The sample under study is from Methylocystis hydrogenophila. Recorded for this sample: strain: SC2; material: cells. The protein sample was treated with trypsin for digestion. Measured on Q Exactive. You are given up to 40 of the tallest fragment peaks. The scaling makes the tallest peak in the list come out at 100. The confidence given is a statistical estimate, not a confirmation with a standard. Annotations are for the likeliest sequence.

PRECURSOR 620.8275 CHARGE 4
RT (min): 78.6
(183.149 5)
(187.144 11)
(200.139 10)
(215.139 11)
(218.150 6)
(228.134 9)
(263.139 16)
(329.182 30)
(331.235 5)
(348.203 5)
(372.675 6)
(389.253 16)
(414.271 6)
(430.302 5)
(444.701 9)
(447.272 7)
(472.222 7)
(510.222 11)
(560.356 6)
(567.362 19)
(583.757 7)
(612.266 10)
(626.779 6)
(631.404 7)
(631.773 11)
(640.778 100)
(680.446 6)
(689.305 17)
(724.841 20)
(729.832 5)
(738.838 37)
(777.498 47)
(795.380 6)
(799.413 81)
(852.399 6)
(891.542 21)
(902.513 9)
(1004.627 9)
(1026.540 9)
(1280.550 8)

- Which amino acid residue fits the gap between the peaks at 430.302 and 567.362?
  Delta = 137.060; match: histidine (H) (residue mass 137.059).

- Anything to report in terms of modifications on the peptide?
  The answer is no.

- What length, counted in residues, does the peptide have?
  24 amino acid residues.

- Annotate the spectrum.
  218.150 → y2
331.235 → y3
430.302 → y4
567.362 → y5
680.446 → y6
777.498 → y7
389.253 → y7²⁺
891.542 → y8
1004.627 → y9
372.675 → b7²⁺
444.701 → b9²⁺
510.222 → b10²⁺
583.757 → b11²⁺
612.266 → b12²⁺
1280.550 → b13
640.778 → b13²⁺
689.305 → b14²⁺
738.838 → b15²⁺
795.380 → b16²⁺
852.399 → b17²⁺
200.139 → y2-H2O
631.773 → b13-H2O²⁺
729.832 → b15-H2O²⁺
228.134 → internal LN
348.203 → internal PIH
447.272 → internal PIHV
560.356 → internal PIHVL

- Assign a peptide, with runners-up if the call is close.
  GPSHDLHSGMFGGPVLNPIHVLAK [high]

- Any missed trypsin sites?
  No missed sites.

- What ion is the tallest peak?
  The identity of the m/z 640.778 peak is b13²⁺: the first 13 residues (GPSHDLHSGMFGG), charge 2+.